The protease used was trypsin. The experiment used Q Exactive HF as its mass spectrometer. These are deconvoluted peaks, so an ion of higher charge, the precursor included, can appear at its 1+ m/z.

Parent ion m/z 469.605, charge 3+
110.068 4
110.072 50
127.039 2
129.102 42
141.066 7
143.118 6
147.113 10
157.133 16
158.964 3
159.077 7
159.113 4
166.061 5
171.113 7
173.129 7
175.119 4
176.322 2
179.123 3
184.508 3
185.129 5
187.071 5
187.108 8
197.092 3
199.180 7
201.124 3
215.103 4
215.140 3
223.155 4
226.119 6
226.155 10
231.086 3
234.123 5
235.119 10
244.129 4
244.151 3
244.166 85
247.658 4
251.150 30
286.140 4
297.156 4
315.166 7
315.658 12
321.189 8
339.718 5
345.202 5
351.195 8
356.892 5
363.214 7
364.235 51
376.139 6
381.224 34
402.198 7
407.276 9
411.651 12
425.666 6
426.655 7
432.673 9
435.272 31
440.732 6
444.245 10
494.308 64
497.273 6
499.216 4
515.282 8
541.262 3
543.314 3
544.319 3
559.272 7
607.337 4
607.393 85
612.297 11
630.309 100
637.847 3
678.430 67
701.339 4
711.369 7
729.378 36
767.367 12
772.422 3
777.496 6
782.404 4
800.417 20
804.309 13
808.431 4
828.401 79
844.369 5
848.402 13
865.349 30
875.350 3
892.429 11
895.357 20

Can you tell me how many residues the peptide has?
Residues: 13.

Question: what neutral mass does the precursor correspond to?
That works out to 1405.793 Da: (m/z − 1.00728) × 3.

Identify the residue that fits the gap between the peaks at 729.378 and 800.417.
The step is 71.039; alanine (A) has residue mass 71.037 and matches it.

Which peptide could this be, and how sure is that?
ADKSIDVAILHPK
Confidence: 99%

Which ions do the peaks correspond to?
110.072  imm(H)
129.102  y1-H2O
143.118  internal VA-CO
147.113  y1
157.133  internal AI-CO
159.077  a2
171.113  internal VA
173.129  internal SI-CO
185.129  internal AI
187.071  b2
187.108  internal DV-CO
201.124  internal SI
215.103  internal DV
223.155  internal LH-CO
226.155  y2-H2O
235.119  internal HP
244.129  internal DK
244.166  y2
247.658  y4^2+
251.150  internal LH
286.140  internal DVA
297.156  b3-H2O
315.166  b3
315.658  b6^2+
339.718  y6^2+
363.214  y3-H2O
364.235  internal ILH
381.224  y3
402.198  b4
435.272  internal AILH
444.245  internal DKSI
494.308  y4
497.273  b5-H2O
515.282  b5
607.393  y5
612.297  b6-H2O
630.309  b6
678.430  y6
711.369  b7-H2O
729.378  b7
772.422  a8
777.496  y7
782.404  b8-H2O
800.417  b8

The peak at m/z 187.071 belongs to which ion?
m/z 187.071: b2, the first 2 residues (AD), charge 1+.

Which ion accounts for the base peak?
The peak at m/z 630.309 belongs to b6, i.e. the first 6 residues (ADKSID), charge 1+.

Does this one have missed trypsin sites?
missed=1; after K3.

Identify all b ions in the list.
b2, b3, b4, b5, b6, b7 and b8.